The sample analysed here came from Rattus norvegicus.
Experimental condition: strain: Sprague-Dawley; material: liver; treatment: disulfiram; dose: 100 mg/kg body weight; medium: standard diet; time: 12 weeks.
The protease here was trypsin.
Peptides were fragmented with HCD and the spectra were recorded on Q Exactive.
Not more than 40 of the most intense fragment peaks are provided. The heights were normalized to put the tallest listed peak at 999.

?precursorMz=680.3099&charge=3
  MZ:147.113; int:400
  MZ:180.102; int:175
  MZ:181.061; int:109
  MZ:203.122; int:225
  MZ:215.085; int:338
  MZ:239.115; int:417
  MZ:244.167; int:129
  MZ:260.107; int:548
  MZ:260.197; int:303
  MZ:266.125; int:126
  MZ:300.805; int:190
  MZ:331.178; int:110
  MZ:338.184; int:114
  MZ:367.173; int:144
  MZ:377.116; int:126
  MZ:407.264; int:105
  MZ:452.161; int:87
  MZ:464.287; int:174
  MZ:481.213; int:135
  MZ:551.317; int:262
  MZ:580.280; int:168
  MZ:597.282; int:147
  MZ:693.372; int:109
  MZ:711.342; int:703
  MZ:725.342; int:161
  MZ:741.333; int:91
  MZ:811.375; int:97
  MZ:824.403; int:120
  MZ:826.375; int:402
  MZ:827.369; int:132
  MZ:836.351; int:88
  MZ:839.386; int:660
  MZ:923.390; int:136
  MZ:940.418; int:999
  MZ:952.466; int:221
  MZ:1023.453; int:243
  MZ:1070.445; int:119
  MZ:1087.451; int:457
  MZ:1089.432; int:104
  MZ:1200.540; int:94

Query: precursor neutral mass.
2037.908 Da, found by subtracting 1.00728 from the m/z and multiplying the difference by 3.

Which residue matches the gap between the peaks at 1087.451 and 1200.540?
Gap of 113.089 observed, consistent with residue mass 113.084 for leucine or isoleucine (L/I).

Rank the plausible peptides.
GAMVTHQNIM[+15.9949]NDC[+57.0215]SGFIK - 0.99

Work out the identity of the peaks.
147.113 [y1], 260.197 [y2], 407.264 [y3], 464.287 [y4], 551.317 [y5], 711.342 [y6], 826.375 [y7], 940.418 [y8], 1087.451 [y9], 1200.540 [y10], 260.107 [b3], 597.282 [b6], 725.342 [b7], 839.386 [b8], 952.466 [b9], 923.390 [y8-NH3], 1023.453 [y9-CH4SO], 239.115 [internal-TH], 266.125 [internal-HQ], 338.184 [internal-VTH], 367.173 [internal-THQ], 452.161 [internal-C[+57.0215]SGF], 481.213 [internal-THQN]

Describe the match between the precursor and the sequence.
Against the calculated m/z of 680.3096, the error is +0.4 ppm.

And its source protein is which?
Long-chain-fatty-acid--CoA ligase 1 (Acsl1, P18163), residues 286 to 303.

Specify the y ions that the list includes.
y1, y2, y3, y4, y5, y6, y7, y8, y9 and y10.

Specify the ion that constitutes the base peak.
Identity of m/z 940.418: y8 - the last 8 residues (NDCSGFIK), charge 1+.